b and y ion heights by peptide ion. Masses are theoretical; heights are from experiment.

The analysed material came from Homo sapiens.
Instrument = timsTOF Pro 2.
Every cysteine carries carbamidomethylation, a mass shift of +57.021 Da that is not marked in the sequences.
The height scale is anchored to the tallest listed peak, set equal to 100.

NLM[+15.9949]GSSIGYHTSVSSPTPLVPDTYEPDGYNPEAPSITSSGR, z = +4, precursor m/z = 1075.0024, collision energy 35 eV
• 375.170;73% [b(3)]
• 402.714;100% [y(8)++]
• 507.252;50% [y(5)]
• 551.280;74% [y(11)++]
• 608.302;68% [y(12)++]
• 725.835;63% [b(14)++]
• 769.351;32% [b(15)++]
• 804.421;78% [y(8)]
• 824.384;54% [y(16)++]
• 868.401;80% [b(17)++]
• 1023.004;65% [b(20)++]
• 1076.483;54% [b(10)]
• 1101.553;39% [y(11)]
• 1127.001;48% [y(21)++]
• 1129.044;68% [b(22)++]
• 1215.596;67% [y(12)]

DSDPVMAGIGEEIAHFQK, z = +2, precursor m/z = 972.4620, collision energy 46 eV
• 318.093;10% [b(3)]
• 415.146;95% [b(4)]
• 422.240;57% [y(3)]
• 514.214;100% [b(5)]
• 559.299;41% [y(4)]
• 630.336;50% [y(5)]
• 645.255;59% [b(6)]
• 716.292;63% [b(7)]
• 743.420;74% [y(6)]
• 773.313;26% [b(8)]
• 872.462;22% [y(7)]
• 886.398;47% [b(9)]
• 1001.505;37% [y(8)]
• 1058.526;50% [y(9)]
• 1072.462;57% [b(11)]
• 1228.632;39% [y(11)]
• 1299.669;42% [y(12)]
• 1430.710;31% [y(13)]
• 1522.684;17% [b(15)]

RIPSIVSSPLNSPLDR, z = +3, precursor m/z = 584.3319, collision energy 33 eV
• 270.192;8% [b(2)]
• 377.235;29% [b(7)++]
• 403.230;33% [y(3)]
• 454.277;41% [b(4)]
• 456.251;23% [y(8)++]
• 500.283;37% [y(4)]
• 567.361;100% [b(5)]
• 587.315;26% [y(5)]
• 666.430;64% [b(6)]
• 701.358;58% [y(6)]
• 741.402;30% [y(14)++]
• 753.462;14% [b(7)]
• 814.442;36% [y(7)]
• 840.494;35% [b(8)]
• 911.495;28% [y(8)]
• 998.527;18% [y(9)]
• 1050.631;17% [b(10)]
• 1085.559;29% [y(10)]
• 1184.627;22% [y(11)]